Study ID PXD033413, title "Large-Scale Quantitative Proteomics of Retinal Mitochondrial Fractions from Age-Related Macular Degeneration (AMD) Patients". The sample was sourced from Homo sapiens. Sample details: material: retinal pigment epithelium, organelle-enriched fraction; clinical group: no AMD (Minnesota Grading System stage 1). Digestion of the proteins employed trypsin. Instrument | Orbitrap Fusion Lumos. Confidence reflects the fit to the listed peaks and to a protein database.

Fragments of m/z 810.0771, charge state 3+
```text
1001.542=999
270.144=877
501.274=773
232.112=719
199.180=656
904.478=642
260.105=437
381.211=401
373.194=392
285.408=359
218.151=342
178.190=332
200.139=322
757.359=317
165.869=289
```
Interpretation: C(cam)VLAHHFGKEFTPPVQAAYQK
Estimated probability: 60%
Not ruled out: anything else (40%)
Peak annotations: y8 = 904.478, y9 = 1001.542, y9(2+) = 501.274, b2 = 260.105, b3 = 373.194, a2 = 232.112